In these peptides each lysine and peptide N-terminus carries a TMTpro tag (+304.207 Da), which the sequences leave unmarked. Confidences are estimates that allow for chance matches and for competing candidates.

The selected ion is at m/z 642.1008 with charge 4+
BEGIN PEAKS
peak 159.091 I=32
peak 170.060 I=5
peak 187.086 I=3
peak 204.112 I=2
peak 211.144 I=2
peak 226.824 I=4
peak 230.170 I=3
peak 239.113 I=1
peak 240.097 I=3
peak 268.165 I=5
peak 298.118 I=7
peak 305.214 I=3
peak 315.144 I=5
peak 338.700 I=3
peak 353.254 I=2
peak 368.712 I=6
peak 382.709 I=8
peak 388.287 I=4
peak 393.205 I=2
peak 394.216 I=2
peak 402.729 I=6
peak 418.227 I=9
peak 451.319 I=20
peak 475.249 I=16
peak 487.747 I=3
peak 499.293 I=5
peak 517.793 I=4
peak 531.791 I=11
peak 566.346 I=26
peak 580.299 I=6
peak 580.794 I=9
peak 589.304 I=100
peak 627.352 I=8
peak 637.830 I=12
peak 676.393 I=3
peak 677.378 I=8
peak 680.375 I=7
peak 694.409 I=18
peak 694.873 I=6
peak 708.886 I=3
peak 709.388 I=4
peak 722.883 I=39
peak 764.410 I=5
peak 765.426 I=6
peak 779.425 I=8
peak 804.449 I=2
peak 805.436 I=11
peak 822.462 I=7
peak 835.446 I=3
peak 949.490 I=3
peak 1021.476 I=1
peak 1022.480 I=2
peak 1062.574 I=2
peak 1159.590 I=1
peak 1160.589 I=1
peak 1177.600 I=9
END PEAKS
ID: GHQHANLDPLGLWQQDK
Est. probability: 0.99
Modified residues: only the fixed ones
Elemental formula: C102[13C]14H179N29[15N]4O32
Theoretical neutral mass: 2564.3745 Da
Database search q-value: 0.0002
Observed mass: 2564.374 Da
Stretches of unproven order: G1-H2, L10-G11
What each peak is:
159.09	Imm-W
211.14	int(PL)
268.17	int(PLG)
305.21	whole tag
315.14	int(WQ)
338.70	y3-H2O++
382.71	b4++
393.21	b8+++
402.73	y4-H2O++
418.23	b5++
451.32	y1+
475.25	b6++
499.29	b2+
531.79	b7++
566.35	y2+
580.30	b8-H2O++
580.79	b8-NH3++
589.30	b8++
627.35	b3+
637.83	b9++
676.39	y3-H2O+
677.38	y3-NH3+
694.41	y3+
722.88	b11++
764.41	b4+
779.43	b12++
804.45	y4-H2O+
805.44	y4-NH3+
822.46	y4+
835.45	b5+
949.49	b6+
1062.57	b7+
1159.59	b8-H2O+
1160.59	b8-H2O+ iso1
1177.60	b8+

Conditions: The protein sample was treated with trypsin for digestion. These spectra were measured on Orbitrap Fusion Lumos.